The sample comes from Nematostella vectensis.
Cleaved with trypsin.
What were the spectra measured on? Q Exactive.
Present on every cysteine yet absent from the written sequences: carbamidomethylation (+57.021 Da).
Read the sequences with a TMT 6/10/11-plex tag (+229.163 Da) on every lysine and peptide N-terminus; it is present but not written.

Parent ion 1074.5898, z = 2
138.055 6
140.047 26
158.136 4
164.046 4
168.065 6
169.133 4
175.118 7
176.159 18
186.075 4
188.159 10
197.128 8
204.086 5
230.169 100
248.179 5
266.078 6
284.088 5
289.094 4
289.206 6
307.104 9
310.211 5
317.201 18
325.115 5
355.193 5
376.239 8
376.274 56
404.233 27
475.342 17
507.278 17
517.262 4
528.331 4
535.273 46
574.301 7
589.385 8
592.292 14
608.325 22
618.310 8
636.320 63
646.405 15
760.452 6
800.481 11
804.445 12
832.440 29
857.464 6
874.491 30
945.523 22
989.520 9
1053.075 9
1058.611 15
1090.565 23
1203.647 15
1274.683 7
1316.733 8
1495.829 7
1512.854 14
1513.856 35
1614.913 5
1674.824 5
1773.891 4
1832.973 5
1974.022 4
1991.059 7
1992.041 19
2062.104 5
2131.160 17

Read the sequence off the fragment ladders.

For the precursor at m/z 1074.5898 in charge state 2+, the neutral mass is 2147.165 Da.

y series, C-terminal end first, starting from the mass of water plus a proton (19.018):
y1 376.274: +357.256 = K(+229.16)
y2 475.342: +99.068 = V
y3 589.385: +114.043 = N
y4 646.405: +57.020 = G
y5 760.452: +114.047 = N
y6 874.491: +114.039 = N
y7 989.520: +115.029 = D
y8 1090.565: +101.045 = T
y9 1203.647: +113.082 = L/I
y10 1316.733: +113.086 = L/I
y12 1512.854: +196.121 = possibly P + V (order not shown)
MH+ - last y ion: 635.32 = a gap that this step does not resolve

b series (read from the N-terminus; start 1.007, a proton):
b1 317.201: +316.194 = S with the terminal +229.16
b2 404.233: +87.032 = S
b3 535.273: +131.040 = M
b4 636.320: +101.047 = T
b6 832.440: +196.120 = possibly P + V (order not shown)
b7 945.523: +113.083 = L/I
b8 1058.611: +113.088 = L/I
b10 1274.683: +216.072 = possibly D + T, or E + S (order not shown)

Combined: SSMT[gap 196.120]LLTDNNGNVK. These steps give only the mass of each gap. L is written for L/I.

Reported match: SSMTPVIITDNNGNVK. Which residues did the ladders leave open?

196.120 = PV (calculated 196.121)
The peptide's calculated mass is 2147.166 Da.

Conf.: 0.99
Fragment matches:
376.274 y(1)
475.342 y(2)
589.385 y(3)
646.405 y(4)
760.452 y(5)
874.491 y(6)
989.520 y(7)
1090.565 y(8)
1203.647 y(9)
1316.733 y(10)
1512.854 y(12)
317.201 b(1)
404.233 b(2)
535.273 b(3)
636.320 b(4)
832.440 b(6)
945.523 b(7)
1058.611 b(8)
1274.683 b(10)
857.464 y(6)-17
1495.829 y(12)-17
517.262 b(3)-18
618.310 b(4)-18
289.206 a(1)
376.239 a(2)
507.278 a(3)
608.325 a(4)
804.445 a(6)
169.133 PV-28 internal
197.128 PV internal
310.211 PVI internal
230.169 whole tag